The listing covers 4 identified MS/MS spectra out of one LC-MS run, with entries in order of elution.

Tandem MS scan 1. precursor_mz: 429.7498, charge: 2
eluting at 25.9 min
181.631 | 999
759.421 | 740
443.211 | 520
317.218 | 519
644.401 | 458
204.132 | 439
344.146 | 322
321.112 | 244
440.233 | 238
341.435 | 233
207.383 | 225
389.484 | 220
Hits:
1) VDDLVLGK, probability 0.99
Chemical formula: C38H67N9O13
Precursor mass error: -0.9 ppm
Explained intensity: 58%
Precursor neutral mass: 857.485 Da
Peak identities:
- 204.132: y(2)
- 317.218: y(3)
- 344.146: internal DDL
- 443.211: b(4)
- 644.401: y(6)
- 759.421: y(7)

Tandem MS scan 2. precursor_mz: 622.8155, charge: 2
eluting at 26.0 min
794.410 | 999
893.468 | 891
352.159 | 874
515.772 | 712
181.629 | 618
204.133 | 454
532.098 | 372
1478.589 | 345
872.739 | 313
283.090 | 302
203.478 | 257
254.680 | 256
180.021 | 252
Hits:
1) DVHVSFPSTAGK, probability 0.90
Chemical formula: C55H85N15O18
Precursor mass error: -2.6 ppm
Explained intensity: 44%
Precursor neutral mass: 1243.616 Da
Peak identities:
- 204.133: y(2)
- 352.159: b(3)
- 515.772: y(10)(2+)
- 893.468: y(9)

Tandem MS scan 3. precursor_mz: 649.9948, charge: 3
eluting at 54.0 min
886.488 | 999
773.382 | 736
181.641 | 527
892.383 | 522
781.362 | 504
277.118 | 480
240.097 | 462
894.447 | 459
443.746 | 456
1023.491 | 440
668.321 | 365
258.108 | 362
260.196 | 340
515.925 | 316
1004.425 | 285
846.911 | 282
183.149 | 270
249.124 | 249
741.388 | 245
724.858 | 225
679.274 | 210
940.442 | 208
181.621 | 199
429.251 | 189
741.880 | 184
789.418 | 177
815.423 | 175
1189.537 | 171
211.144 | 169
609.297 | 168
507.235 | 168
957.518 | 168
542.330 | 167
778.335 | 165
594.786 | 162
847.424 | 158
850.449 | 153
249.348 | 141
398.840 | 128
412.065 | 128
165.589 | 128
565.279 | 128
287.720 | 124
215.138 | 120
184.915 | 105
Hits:
1) PM[Oxidation]YVDGVNVAPEVDSVLK, probability 0.90
Chemical formula: C86H138N20O29S
Precursor mass error: -1.7 ppm
Explained intensity: 24%
Precursor neutral mass: 1946.963 Da
Peak identities:
- 215.138: y(4)-NH3(2+)
- 260.196: y(2)
- 443.746: y(8)(2+)
- 679.274: b(6)
- 778.335: b(7)
- 886.488: y(8)
- 892.383: b(8)
- 957.518: y(9)

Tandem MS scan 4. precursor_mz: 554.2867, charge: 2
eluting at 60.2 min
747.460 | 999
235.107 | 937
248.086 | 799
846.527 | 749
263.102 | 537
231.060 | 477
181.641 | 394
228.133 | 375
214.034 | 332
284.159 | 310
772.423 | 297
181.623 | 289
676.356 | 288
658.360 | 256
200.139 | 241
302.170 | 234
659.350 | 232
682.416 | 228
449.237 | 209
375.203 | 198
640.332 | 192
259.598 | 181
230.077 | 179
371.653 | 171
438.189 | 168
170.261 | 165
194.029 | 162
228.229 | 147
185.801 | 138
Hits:
1) TSLFLNLAND, probability 0.85
Chemical formula: C49H78N12O17
Precursor mass error: -1.8 ppm
Explained intensity: 35%
Precursor neutral mass: 1106.559 Da
Peak identities:
- 230.077: y(2)-H2O
- 231.060: y(2)-NH3
- 248.086: y(2)
- 284.159: b(3)-H2O
- 302.170: b(3)
- 375.203: internal FLN
- 449.237: b(4)
- 658.360: b(6)-H2O
- 659.350: b(6)-NH3
- 676.356: b(6)
- 772.423: b(7)-NH3

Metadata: Sample from Saccharomyces cerevisiae. Vacuole isolation from stationary-phase cells; digestion with the Preomics iST kit; label-free DDA on an Orbitrap Eclipse with FAIMS (-45/-65 V); Proteome Discoverer search against UniProt yeast, 1% FDR. Conditions of this sample: strain: BY4741; material: isolated vacuoles; genotype: wild type; time: stationary phase. The proteins were cleaved with trypsin. MS instrument: Orbitrap Eclipse | fragmentation: HCD.